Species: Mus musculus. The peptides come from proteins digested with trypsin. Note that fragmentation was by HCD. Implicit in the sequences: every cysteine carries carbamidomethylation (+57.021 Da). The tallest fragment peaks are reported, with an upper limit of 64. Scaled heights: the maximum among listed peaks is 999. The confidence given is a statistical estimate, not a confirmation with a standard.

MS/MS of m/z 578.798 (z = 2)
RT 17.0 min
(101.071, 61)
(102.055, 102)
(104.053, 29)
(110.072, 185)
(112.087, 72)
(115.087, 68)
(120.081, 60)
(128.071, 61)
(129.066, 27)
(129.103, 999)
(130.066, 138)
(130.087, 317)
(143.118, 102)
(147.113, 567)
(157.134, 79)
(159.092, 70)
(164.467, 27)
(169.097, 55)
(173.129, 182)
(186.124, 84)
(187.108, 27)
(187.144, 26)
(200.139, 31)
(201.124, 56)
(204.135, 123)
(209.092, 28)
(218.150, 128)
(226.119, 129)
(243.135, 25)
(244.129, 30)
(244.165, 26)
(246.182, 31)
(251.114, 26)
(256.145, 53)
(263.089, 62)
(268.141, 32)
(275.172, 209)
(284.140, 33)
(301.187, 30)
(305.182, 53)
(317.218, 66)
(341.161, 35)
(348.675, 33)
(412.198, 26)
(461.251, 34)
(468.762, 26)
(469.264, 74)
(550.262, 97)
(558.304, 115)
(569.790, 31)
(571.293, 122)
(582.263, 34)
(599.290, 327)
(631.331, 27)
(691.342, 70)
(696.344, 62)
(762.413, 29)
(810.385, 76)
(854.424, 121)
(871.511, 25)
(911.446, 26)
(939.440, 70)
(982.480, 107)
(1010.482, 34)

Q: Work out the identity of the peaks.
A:
129.10,y1-18
147.11,y1
599.29,b6
130.09,y1-17
275.17,y3
218.15,y2
571.29,a6
854.42,y9-18
558.30,y5
982.48,a10
102.06,imm E
112.09,imm R-17
159.09,imm W
939.44,b9
696.34,b7
101.07,a1
201.12,y2-17
341.16,int. PWG
1010.48,b10
582.26,b6-17
461.25,y4
348.68,b7^2+
268.14,b2-17
200.14,y2-18
569.79,precursor-18^2+
412.20,int. PWGA
911.45,a9

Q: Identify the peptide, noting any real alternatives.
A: QRAGGEPWGAK, secure, 99%

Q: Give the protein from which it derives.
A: Cell cycle and apoptosis regulator protein 2 (Ccar2, Q8VDP4), residues 205 to 215.